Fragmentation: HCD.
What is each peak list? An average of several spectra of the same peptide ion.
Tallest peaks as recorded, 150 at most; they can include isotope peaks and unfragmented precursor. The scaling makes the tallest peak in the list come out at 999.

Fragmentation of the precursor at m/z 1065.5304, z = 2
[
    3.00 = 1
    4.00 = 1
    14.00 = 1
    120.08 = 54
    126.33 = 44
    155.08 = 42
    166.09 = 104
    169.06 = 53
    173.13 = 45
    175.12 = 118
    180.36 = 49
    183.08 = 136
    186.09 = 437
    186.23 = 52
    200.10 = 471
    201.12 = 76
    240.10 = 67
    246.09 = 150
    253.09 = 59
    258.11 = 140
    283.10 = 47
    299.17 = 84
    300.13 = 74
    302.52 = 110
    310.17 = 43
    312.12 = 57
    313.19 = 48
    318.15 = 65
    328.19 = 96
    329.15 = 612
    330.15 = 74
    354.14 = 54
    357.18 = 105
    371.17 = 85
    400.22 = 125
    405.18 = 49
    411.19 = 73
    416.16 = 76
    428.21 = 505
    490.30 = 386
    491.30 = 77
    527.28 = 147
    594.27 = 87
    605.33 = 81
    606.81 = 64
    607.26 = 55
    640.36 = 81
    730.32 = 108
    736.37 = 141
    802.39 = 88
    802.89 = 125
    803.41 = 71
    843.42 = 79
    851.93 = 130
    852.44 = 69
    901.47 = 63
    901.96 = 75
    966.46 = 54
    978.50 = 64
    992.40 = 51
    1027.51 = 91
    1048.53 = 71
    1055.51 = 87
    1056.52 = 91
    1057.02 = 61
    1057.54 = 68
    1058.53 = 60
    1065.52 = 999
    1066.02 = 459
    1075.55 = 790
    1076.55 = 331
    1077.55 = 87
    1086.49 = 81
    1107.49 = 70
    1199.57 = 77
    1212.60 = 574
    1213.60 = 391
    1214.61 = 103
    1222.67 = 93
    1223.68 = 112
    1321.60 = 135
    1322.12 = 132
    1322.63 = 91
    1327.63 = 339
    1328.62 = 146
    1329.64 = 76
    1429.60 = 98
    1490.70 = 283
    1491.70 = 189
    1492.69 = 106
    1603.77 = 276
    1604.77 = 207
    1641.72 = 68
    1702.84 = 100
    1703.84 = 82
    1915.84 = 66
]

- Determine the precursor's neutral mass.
  2129.046 Da; that is (m/z − 1.00728) times 2.

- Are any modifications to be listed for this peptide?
  No, nothing to report.

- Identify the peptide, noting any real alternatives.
  AQEVVLYDHPLEMDLTTR (prob. 99%)

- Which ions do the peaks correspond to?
  y1+ at 175.12, y4+ at 490.30, y5+ at 605.33, y6+ at 736.37, y9+ at 1075.55, y10+ at 1212.60, y10++ at 606.81, y11+ at 1327.63, y12+ at 1490.70, y13+ at 1603.77, y13++ at 802.39, y14+ at 1702.84, y14++ at 851.93, y15++ at 901.47, b2+ at 200.10, b3+ at 329.15, b4+ at 428.21, b5+ at 527.28, b6+ at 640.36, b9+ at 1055.51, y14-NH3++ at 843.42, b2-NH3+ at 183.08, b3-NH3+ at 312.12, b4-NH3+ at 411.19, a4+ at 400.22, a9+ at 1027.51, p-H2O++ at 1056.52, p++ at 1065.52, internal QE-H2O at 240.10, internal DH at 253.09, internal QE at 258.11, internal EVV-H2O at 310.17, internal EVV at 328.19, internal QEV at 357.18, internal YDH at 416.16, b3+ 13C at 330.15, y4+ 13C at 491.30, y13++ 13C at 802.89, y14++ 13C at 852.44, p-H2O++ 13C at 1057.02, p++ 13C at 1066.02, y9+ 13C at 1076.55, y9+ 13C2 at 1077.55, y10+ 13C at 1213.60, y10+ 13C2 at 1214.61, y11+ 13C at 1328.62, y11+ 13C2 at 1329.64, y12+ 13C at 1491.70, y12+ 13C2 at 1492.69, y13+ 13C at 1604.77, y14+ 13C at 1703.84

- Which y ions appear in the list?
  y1, y4, y5, y6, y9, y10, y11, y12, y13, y14 and y15.

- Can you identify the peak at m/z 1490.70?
  It is y12+ at m/z 1490.70: the last 12 residues (YDHPLEMDLTTR), charge 1+.